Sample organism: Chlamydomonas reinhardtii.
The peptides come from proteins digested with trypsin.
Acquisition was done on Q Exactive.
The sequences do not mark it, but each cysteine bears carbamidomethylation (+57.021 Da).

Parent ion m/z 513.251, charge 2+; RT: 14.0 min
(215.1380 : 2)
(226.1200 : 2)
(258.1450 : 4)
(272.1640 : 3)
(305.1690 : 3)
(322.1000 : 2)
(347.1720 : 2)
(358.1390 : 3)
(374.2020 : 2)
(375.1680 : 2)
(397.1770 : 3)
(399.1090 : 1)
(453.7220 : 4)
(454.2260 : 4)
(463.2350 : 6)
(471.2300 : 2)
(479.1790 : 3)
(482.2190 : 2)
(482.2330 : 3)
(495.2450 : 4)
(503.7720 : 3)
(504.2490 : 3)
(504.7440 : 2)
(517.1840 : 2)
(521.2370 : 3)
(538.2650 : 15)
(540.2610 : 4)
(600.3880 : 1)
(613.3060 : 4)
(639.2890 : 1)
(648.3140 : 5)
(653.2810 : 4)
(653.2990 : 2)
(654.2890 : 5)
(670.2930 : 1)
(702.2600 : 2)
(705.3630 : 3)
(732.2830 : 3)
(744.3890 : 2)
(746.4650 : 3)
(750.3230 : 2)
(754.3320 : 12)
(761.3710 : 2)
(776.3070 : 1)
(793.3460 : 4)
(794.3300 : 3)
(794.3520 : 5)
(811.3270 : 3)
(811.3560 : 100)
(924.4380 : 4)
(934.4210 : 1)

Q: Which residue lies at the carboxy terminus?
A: R (arginine).

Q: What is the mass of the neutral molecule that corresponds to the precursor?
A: With 1.00728 as the proton mass, (m/z − 1.00728) × 2 = 1024.487 Da.

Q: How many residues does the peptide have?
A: Its length is 9 residues.

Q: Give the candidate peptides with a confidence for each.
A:
#1 TLGTDYAER: 0.99

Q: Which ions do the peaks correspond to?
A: 215.14 [b2], 397.18 [y7-H2O^2], 453.72 [y8-H2O^2], 454.23 [y8-H2O^2 isotope], 521.24 [y4-NH3], 538.27 [y4], 653.28 [y5], 754.33 [y6], 793.35 [y7-H2O], 794.33 [y7-NH3], 811.36 [y7], 924.44 [y8]

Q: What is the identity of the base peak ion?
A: The ion observed at m/z 811.3560 is y7. It represents the last 7 residues (GTDYAER), charge 1+.

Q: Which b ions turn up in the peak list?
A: b2.

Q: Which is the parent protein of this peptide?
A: Prohibitin (CHLRE_02g088000v5, A8I8V6), residues 119 to 127.